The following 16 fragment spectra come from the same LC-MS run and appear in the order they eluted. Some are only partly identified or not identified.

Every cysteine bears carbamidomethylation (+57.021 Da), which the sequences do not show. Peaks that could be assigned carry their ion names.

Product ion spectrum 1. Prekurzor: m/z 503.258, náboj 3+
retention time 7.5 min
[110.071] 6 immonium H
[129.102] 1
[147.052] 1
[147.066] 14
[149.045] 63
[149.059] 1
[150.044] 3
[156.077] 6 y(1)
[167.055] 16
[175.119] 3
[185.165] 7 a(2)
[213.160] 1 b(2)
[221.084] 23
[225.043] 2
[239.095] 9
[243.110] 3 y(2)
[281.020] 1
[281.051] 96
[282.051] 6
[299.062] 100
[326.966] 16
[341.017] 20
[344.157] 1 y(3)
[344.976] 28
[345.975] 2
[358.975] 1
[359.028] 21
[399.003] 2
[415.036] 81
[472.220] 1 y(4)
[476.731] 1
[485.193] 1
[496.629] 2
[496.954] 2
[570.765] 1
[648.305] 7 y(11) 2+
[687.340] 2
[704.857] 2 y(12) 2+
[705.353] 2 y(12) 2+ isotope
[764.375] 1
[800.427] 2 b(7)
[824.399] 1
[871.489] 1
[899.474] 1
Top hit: VISSREQVHQTSH
Estimated probability: 90%
Theoretical neutral mass: 1506.7539 Da
Bond coverage: 7 of 12
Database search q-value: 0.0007
Stretches of unproven order: S3-Q7, V8-H9

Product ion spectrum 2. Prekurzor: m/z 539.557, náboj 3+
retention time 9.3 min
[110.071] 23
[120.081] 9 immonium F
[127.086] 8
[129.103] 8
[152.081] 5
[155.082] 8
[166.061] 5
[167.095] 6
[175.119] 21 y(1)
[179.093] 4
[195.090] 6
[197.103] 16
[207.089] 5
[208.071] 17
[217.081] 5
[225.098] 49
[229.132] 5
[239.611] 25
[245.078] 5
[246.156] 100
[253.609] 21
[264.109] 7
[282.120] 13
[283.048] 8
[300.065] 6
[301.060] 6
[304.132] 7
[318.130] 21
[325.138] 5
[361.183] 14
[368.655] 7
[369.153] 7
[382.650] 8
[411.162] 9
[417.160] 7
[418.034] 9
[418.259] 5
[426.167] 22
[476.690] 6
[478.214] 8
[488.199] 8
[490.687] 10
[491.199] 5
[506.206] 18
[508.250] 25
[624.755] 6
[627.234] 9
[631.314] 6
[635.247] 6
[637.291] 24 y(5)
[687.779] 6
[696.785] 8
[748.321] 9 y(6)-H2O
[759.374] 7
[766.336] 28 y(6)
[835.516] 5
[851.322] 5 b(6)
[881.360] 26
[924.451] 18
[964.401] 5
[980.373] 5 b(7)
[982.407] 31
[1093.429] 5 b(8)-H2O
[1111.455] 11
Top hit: FEEWCVEMAEMR
Estimated probability: 80%

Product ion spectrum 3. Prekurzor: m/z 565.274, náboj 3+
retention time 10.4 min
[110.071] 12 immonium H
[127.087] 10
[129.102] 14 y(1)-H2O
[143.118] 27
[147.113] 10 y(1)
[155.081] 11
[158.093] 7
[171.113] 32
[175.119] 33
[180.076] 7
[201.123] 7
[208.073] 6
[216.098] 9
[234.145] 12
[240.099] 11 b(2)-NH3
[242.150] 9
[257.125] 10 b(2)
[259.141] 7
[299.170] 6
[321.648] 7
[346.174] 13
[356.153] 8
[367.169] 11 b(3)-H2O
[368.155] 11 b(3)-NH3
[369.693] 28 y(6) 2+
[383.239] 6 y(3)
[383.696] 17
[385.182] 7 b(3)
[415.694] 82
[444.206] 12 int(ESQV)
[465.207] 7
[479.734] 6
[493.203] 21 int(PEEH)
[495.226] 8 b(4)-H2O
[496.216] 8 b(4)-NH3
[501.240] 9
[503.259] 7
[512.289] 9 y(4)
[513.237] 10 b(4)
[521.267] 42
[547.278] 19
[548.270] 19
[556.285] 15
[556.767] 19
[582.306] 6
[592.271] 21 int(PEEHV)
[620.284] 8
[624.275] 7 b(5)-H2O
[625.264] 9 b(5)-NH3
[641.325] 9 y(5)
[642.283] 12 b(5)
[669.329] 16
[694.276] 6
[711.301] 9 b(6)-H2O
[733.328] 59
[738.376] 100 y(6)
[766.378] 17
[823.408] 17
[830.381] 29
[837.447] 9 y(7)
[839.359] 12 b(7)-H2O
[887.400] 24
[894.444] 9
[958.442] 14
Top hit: QQQQESQVPEEHVK
Estimated probability: 99%
Theoretical neutral mass: 1692.8067 Da
Bond coverage: 10 of 13
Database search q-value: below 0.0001
Stretches of unproven order: S6-Q7, H12-V13

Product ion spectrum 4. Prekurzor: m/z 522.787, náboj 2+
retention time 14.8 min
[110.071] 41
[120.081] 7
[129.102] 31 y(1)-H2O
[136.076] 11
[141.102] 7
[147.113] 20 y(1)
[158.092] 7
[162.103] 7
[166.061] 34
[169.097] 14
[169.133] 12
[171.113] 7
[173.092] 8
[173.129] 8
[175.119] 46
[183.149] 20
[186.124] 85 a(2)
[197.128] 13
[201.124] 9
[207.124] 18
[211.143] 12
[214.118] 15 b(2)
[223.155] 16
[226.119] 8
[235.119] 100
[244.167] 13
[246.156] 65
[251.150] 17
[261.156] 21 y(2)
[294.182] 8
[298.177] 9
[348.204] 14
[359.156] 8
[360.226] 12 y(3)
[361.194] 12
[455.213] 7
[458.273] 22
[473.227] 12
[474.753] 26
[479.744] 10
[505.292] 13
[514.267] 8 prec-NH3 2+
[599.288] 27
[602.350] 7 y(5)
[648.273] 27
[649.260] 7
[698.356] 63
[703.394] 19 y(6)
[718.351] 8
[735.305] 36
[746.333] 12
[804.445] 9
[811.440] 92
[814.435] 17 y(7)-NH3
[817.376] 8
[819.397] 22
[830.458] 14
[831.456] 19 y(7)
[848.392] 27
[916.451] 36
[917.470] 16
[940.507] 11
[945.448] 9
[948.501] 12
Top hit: NVQTEIVNK
Estimated probability: 99%
Theoretical neutral mass: 1043.5611 Da
Bond coverage: 6 of 8
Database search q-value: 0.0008
Stretches of unproven order: N1-V2, E5-I6

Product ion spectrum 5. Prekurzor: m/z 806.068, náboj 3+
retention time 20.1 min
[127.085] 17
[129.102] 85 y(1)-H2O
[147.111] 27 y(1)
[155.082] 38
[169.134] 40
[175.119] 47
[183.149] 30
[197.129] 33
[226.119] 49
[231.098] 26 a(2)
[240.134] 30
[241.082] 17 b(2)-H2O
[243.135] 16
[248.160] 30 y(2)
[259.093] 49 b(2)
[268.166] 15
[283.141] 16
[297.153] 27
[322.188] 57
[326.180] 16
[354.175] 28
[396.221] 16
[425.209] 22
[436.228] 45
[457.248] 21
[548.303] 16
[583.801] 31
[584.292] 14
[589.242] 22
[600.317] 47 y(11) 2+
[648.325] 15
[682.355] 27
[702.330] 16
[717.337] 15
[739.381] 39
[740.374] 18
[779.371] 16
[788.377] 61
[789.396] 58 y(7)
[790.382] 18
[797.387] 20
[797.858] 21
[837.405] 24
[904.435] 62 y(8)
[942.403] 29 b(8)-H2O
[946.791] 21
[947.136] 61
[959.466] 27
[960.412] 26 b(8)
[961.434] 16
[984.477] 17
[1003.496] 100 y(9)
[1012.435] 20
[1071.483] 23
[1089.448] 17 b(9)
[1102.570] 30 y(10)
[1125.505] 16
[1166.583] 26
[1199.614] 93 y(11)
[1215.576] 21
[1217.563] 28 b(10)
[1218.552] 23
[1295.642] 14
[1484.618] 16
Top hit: EELEKDTDEKPVVDAQNEVTK
Estimated probability: 90%
Theoretical neutral mass: 2415.1653 Da
Bond coverage: 10 of 20
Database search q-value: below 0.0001
Stretches of unproven order: L3-D8, A15-V19

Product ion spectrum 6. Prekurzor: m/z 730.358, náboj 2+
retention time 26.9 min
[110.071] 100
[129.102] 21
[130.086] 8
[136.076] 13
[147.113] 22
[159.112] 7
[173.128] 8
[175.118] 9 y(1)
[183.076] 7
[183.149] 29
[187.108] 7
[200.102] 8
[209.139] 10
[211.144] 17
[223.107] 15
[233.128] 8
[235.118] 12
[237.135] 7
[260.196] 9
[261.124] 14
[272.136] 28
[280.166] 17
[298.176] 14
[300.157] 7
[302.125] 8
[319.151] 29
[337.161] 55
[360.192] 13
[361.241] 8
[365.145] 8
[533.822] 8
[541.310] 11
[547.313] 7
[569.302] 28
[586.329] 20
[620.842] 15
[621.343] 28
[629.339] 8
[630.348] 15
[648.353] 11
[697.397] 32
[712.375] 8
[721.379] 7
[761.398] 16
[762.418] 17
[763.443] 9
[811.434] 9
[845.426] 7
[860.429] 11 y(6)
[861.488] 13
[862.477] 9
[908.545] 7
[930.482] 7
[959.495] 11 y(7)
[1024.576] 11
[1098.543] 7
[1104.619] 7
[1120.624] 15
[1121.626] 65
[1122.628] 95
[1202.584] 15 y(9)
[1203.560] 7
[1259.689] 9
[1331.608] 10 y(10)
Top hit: KENEVEEWQLR
Estimated probability: 90%
Theoretical neutral mass: 1458.7103 Da
Bond coverage: 5 of 10
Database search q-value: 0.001
Stretches of unproven order: N3-E4, E6-L10
Apparently also in the isolation window: AQHPYVLTADTLK, charge 2, m/z 728.89; its peaks: y(1) (147.113), b(2) (200.102), y(2) (260.196), b(3) (337.161), y(5) (547.313), y(6) (648.353), y(10) (1120.624)

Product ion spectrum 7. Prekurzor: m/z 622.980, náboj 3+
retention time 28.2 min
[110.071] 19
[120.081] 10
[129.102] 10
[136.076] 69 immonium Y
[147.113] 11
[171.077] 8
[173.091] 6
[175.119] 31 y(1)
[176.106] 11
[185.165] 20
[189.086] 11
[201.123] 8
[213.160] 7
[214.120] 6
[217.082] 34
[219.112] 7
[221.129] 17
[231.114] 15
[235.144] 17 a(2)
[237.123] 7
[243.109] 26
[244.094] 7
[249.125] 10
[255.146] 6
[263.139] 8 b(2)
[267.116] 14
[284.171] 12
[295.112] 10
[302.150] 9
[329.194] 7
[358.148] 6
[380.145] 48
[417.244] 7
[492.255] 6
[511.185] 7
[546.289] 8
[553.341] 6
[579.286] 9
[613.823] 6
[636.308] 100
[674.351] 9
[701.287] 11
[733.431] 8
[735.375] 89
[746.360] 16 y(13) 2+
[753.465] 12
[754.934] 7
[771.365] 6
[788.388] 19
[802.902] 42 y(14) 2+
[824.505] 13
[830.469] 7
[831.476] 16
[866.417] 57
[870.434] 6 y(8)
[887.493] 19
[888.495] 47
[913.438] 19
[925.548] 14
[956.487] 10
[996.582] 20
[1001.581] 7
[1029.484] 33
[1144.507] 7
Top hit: YVLSSQYRPDVSPAER
Estimated probability: 90%
Theoretical neutral mass: 1865.9272 Da
Bond coverage: 4 of 15
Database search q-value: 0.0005
Stretches of unproven order: Y1-V2, S4-R8, P9-E15
Apparently also in the isolation window: TDYMVGSYGPR, charge 2, m/z 623.28; its peaks: b(2) (217.082), y(3) (329.194), b(3) (380.145), y(4) (492.255), b(4) (511.185), y(5) (579.286), y(6) (636.308), y(7) (735.375), y(8) (866.417), y(9) (1029.484), y(10) (1144.507)

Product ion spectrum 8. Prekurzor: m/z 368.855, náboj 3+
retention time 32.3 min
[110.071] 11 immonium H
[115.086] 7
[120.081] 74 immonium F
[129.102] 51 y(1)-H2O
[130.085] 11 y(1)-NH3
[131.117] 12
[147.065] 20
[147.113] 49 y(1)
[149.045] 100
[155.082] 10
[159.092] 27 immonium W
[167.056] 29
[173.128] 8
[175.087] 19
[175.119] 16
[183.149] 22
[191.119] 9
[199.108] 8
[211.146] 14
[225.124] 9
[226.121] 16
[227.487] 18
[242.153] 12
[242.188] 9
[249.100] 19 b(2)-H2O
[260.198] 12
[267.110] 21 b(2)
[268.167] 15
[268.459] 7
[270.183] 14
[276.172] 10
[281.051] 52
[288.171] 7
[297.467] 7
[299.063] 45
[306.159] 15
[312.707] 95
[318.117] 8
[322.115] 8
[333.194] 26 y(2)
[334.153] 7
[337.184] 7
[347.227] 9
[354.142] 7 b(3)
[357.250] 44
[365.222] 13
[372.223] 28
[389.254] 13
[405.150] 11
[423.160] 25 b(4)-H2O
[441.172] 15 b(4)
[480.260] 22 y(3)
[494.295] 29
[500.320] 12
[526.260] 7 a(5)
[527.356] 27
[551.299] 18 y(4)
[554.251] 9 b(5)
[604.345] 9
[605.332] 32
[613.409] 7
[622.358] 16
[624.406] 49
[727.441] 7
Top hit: EHSSLAFWK
Estimated probability: 99%
Theoretical neutral mass: 1103.5400 Da
Bond coverage: 7 of 8
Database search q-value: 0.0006
Stretches of unproven order: E1-H2

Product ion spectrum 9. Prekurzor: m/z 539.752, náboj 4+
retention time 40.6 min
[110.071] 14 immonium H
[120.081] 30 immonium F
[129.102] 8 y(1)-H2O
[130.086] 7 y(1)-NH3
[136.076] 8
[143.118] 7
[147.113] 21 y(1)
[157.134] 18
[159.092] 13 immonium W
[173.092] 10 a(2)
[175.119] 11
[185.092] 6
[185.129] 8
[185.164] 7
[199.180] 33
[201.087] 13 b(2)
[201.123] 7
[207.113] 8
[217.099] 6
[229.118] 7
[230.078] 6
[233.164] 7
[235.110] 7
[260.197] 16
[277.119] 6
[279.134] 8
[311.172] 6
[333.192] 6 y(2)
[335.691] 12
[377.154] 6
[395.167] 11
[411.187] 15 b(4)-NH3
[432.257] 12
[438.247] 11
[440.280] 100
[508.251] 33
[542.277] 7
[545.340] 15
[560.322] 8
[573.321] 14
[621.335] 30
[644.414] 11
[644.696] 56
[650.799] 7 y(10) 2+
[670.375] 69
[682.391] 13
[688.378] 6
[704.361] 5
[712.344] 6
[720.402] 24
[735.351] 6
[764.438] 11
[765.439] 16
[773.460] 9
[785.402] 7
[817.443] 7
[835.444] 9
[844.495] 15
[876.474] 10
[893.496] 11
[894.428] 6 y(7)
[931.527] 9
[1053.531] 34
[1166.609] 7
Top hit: AEVQEGLEFMQHSEAHWK
Estimated probability: 90%
Theoretical neutral mass: 2154.9793 Da
Bond coverage: 5 of 17
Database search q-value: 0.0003
Stretches of unproven order: A1-E2, V3-E8, F9-Q11, H12-H16

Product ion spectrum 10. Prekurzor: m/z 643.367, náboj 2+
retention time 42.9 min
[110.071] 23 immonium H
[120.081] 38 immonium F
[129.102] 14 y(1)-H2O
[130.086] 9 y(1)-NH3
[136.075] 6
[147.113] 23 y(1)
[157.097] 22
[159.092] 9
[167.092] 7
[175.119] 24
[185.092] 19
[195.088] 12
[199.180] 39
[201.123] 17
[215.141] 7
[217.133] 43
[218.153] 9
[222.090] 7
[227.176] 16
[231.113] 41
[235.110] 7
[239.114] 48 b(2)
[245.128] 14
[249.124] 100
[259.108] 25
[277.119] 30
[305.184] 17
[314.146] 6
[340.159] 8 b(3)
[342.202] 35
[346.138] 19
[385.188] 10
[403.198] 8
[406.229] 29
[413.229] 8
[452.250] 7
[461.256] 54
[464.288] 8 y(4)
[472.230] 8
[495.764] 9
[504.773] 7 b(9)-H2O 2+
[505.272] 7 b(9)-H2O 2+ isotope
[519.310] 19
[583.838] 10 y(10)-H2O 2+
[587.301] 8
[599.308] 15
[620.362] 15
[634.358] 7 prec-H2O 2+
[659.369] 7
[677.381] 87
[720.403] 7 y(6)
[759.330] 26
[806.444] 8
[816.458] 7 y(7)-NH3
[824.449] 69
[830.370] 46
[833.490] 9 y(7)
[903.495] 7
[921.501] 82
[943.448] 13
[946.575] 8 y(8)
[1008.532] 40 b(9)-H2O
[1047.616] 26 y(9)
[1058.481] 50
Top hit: THTLLQQFGLK
Estimated probability: 99%
Theoretical neutral mass: 1284.7190 Da
Bond coverage: 6 of 10
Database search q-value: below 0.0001
Stretches of unproven order: T1-H2, F8-L10

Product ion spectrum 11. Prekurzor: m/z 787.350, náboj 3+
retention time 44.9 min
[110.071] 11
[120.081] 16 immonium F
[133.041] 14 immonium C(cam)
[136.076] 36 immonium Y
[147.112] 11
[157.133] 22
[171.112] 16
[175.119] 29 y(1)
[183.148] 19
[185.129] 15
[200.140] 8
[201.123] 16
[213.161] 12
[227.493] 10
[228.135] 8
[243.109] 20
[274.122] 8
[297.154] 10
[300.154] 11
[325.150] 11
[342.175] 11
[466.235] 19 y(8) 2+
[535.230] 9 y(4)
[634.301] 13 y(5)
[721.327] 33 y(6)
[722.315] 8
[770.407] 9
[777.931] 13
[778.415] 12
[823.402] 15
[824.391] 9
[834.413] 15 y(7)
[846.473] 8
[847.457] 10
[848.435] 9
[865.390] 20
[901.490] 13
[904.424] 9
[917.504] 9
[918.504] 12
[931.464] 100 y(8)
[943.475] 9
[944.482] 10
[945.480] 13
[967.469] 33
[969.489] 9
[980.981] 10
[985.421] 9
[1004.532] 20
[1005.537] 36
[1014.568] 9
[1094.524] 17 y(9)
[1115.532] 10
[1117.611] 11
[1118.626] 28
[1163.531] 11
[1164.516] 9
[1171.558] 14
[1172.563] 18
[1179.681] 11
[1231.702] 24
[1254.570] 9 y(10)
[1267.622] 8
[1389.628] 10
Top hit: IFSGCNIENACYPLSVCAER
Estimated probability: 90%
Theoretical neutral mass: 2359.0395 Da
Bond coverage: 8 of 19
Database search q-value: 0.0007
Stretches of unproven order: I1-A10, C17-E19
Apparently also in the isolation window: QNVLLSATLTEGVAR, charge 2, m/z 786.44; its peaks: b(2) (243.109), b(3) (342.175), y(8) (846.473), y(9) (917.504), y(10) (1004.532)

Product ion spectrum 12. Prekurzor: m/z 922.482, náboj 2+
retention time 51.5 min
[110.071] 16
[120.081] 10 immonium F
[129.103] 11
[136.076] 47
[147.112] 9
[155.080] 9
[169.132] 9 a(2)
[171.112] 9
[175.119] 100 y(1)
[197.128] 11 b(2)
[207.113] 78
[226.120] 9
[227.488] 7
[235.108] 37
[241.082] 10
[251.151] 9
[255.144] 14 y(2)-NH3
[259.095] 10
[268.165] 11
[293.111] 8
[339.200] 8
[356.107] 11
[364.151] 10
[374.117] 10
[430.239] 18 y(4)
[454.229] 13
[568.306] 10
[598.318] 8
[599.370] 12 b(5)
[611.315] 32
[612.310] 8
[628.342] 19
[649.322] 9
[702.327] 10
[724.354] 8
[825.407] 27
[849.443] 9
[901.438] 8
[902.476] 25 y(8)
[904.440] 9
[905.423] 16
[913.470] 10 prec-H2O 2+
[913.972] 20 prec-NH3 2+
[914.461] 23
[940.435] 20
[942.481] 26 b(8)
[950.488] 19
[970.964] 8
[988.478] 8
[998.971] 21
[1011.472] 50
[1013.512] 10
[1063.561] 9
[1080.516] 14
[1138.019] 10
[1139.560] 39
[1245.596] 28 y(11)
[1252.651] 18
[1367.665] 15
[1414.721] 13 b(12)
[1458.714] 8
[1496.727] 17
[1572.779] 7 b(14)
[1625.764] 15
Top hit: VPVFRPMDLMVEASPR
Estimated probability: 90%
Theoretical neutral mass: 1842.9484 Da
Bond coverage: 6 of 15
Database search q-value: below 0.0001
Stretches of unproven order: V1-P2, V3-R5, P6-D8, L9-E12, A13-S14
Apparently also in the isolation window: AYEEDYGSNLEEDIKADTSGYLER, charge 3, m/z 923.07; its peaks: b(2) (235.108), b(3) (364.151), y(7) (825.407), y(8) (940.435), y(9) (1011.472), y(11) (1252.651), y(13) (1496.727), y(14) (1625.764)

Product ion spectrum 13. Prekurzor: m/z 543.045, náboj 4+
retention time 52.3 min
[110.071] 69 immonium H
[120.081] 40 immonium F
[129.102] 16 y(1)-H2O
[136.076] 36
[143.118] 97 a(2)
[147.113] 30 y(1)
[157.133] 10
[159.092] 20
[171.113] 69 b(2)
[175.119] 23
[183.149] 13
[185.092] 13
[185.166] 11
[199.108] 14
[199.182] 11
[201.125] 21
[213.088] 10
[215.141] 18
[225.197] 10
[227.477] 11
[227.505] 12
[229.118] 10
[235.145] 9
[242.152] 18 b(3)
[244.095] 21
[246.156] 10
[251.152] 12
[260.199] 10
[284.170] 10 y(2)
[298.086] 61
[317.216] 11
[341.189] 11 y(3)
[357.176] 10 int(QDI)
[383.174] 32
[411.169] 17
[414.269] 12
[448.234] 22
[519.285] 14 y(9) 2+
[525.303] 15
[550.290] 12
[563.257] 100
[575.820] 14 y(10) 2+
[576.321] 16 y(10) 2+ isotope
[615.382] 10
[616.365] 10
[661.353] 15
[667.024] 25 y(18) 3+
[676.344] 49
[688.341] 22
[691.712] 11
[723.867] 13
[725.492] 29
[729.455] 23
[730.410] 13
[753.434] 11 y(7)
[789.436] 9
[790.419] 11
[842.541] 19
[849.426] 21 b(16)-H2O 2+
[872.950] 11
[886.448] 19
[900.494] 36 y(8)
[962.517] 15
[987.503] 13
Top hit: AVAAINHVQDIHFEAVIGHK
Estimated probability: 90%
Theoretical neutral mass: 2168.1491 Da
Bond coverage: 9 of 19
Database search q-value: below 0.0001
Stretches of unproven order: A1-V2, A4-D10, E14-I17

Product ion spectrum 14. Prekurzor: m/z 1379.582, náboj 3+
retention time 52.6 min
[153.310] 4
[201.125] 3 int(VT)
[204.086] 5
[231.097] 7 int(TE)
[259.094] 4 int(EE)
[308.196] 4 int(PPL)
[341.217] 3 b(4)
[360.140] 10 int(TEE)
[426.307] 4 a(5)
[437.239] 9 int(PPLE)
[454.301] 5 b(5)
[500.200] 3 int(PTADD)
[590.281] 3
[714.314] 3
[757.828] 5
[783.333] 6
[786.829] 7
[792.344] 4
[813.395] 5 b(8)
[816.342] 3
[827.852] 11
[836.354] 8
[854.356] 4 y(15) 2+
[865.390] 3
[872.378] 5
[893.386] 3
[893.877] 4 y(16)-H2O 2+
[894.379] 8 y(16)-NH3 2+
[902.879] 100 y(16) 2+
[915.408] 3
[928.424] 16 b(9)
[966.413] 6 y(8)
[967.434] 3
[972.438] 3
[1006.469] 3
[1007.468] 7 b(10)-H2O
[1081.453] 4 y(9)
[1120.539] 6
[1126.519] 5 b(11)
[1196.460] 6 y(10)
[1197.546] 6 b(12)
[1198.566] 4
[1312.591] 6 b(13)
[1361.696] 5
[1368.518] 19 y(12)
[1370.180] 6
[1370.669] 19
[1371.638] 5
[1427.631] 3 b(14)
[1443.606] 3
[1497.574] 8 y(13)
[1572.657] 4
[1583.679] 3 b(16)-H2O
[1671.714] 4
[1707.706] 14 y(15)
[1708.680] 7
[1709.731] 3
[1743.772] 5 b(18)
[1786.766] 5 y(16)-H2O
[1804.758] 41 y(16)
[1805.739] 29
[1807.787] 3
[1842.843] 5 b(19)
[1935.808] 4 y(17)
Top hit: LGLGIDEDDPTADDSSAAVTEEMPPLEGDDDTSRMEEVD
Estimated probability: 90%
Theoretical neutral mass: 4135.7369 Da
Bond coverage: 18 of 38
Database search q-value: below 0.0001
Stretches of unproven order: L1-G4, D6-D8, P10-T11, S15-A18, T20-E22, P25-L26, G28-D29, T32-D39

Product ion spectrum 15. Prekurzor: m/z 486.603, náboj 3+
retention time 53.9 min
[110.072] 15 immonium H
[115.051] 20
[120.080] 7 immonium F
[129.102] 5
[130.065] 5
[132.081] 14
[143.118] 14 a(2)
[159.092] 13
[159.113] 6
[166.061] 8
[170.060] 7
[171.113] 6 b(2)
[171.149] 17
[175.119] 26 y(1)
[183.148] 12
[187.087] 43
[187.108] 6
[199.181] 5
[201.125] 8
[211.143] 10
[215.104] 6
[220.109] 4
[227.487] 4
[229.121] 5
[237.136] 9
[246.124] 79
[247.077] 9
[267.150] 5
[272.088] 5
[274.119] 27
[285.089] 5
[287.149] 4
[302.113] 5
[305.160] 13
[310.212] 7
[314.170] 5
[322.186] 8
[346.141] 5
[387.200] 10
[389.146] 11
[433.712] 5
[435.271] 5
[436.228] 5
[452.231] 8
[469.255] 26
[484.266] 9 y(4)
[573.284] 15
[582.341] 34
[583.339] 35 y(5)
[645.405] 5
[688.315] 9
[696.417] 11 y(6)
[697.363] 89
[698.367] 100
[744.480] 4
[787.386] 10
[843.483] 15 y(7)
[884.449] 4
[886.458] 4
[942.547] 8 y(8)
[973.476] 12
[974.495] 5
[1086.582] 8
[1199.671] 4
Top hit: GLMDVVFLVHATR
Estimated probability: 99%
Theoretical neutral mass: 1456.7861 Da
Bond coverage: 7 of 12
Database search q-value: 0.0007
Stretches of unproven order: G1-L2, M3-V5, H10-T12
Apparently also in the isolation window: VVVHPLVLLSVVDHFNR, charge 4, m/z 486.54; its peaks: b(4) (435.271), y(3) (436.228), b(6) (645.405), y(5) (688.315), b(7) (744.480), y(6) (787.386), y(7) (886.458)

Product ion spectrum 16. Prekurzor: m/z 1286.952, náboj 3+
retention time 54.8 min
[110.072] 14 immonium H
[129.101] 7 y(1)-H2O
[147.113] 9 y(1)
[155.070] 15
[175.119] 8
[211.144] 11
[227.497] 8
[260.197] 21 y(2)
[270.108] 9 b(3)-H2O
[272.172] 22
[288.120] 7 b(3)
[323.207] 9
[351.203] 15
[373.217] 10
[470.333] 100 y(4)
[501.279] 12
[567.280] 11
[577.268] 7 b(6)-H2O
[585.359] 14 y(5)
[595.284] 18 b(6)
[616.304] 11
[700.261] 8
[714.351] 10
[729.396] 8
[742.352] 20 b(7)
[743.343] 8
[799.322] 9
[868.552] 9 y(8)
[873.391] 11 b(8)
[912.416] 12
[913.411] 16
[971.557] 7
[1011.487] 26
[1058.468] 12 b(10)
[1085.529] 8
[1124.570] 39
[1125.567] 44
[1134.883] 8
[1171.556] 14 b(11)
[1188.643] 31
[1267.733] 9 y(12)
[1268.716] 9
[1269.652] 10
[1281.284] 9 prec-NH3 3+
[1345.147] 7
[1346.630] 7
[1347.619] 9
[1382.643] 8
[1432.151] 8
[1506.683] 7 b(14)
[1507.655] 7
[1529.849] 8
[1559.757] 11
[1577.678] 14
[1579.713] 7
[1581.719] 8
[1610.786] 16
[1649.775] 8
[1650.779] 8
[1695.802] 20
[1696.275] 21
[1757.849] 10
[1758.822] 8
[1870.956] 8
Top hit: GTEVAHFMNALGYDAMALGNHEFDNGVEGLIDPLLK
Estimated probability: 90%
Theoretical neutral mass: 3857.8393 Da
Bond coverage: 13 of 35
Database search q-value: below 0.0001
Stretches of unproven order: G1-E3, V4-H6, N9-A10, G12-D14, A15-D24, N25-E28, G29-I31, P33-L34

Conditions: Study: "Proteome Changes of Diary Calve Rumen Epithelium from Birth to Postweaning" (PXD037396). Organism(s): Bos taurus. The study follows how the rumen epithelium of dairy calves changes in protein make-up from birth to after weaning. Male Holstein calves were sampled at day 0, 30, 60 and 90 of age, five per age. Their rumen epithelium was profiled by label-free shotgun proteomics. Sample details: strain: Holstein; material: rumen epithelium. Enzyme: trypsin. Instrument and fragmentation method: Q Exactive HF, HCD.